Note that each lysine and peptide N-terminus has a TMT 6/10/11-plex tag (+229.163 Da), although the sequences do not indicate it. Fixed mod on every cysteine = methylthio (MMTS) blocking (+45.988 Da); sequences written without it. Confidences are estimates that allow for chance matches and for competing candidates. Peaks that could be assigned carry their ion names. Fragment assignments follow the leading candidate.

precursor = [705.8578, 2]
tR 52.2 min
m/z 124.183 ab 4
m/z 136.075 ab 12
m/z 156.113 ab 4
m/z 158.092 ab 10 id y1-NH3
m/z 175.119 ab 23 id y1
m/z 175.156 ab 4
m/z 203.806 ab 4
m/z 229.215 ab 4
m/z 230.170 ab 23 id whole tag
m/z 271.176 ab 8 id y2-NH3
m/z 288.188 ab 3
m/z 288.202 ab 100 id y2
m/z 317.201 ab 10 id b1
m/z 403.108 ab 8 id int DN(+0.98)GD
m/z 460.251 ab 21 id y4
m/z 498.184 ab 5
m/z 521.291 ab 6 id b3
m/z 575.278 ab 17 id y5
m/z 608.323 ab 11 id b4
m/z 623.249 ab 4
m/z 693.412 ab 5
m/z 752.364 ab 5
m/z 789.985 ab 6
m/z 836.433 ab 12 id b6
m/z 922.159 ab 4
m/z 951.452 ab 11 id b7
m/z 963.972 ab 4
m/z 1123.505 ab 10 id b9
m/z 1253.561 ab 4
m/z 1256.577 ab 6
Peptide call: SGFSLDN(+0.98)GDLR, probability 99%
Mods: deamidation on N7 | Molecular formula: C57[13C]4H96N15[15N]O22 | Theoretical neutral mass: 1409.6990 Da | Precursor error: +1.5 ppm | Matched intensity: 78% | Bonds covered: 7 of 10 | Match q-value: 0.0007 | Protein match: NSFL1 cofactor p47 (NSFL1C, G1T3Z2) | Location: 192-202 | Taxon: Oryctolagus cuniculus | Neutral mass: 1409.701 Da

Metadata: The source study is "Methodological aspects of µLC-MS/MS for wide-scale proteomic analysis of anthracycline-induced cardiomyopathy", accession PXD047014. The specimen is from Oryctolagus cuniculus. LV myocardium lysed in SDC/urea, TCEP/MMTS, acetone precipitation, Lys-C/trypsin digestion, TMT 10-plex labelling and pooling, high-pH reversed-phase fractionation, microflow (HALO C18, 1 mm) or nanoflow LC on Q Exactive Plus, positive mode MS2. Conditions of this sample: strain: New Zealand White; material: left ventricular myocardium; tmt channels: daunorubicin-treated and saline control, 3 animals each. Protease for the digest: trypsin. These are HCD spectra.